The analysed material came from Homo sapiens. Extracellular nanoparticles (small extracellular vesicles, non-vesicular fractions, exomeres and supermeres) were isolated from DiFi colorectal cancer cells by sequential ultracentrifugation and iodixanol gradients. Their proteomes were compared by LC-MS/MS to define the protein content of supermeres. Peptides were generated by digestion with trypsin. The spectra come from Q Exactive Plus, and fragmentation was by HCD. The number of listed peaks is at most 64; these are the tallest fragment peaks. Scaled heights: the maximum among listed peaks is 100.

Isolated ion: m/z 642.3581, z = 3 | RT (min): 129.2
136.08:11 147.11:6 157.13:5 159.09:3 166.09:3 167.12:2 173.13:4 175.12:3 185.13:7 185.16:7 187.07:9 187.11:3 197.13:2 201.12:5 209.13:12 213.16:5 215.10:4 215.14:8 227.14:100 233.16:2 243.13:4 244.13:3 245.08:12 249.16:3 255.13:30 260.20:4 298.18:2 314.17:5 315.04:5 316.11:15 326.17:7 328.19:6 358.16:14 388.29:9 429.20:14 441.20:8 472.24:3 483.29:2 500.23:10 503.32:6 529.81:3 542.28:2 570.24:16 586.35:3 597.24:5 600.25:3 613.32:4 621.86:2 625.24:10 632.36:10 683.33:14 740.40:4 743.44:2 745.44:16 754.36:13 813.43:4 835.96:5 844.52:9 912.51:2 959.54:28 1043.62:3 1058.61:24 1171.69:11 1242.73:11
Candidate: [Delta:H(2)C(2)]-DLADELALVDVIEDKLK (confidence 90%)
PTMs: an acetaldehyde adduct on the N-terminus; Calculated mass: 1924.0405 Da; Precursor mass error: +6.2 ppm; Matched intensity: 81%; Bonds covered: 15 of 16; Protein match: L-lactate dehydrogenase A chain (LDHA, P00338); Protein's organism: Homo sapiens; Order not fixed by the main ion series: D1-L2
Assigned peaks:
147.11 y1
260.20 y2
388.29 y3
503.32 y4
632.36 y5
745.44 y6
844.52 y7
959.54 y8
1058.61 y9
529.81 y9^2
1171.69 y10
586.35 y10^2
1242.73 y11
621.86 y11^2
835.96 y15^2
255.13 b2
326.17 b3
441.20 b4
570.24 b5
683.33 b6
754.36 b7
227.14 a2
298.18 a3
157.13 LA-CO internal
185.13 LA internal
185.16 LV-CO internal
187.07 AD internal
187.11 VD-CO internal
213.16 LV internal
215.10 VD internal
215.14 EL-CO internal
243.13 EL internal
244.13 DK internal
245.08 DE internal
314.17 ELA internal
316.11 ADE internal
328.19 LVD internal
358.16 DEL internal
429.20 LADE internal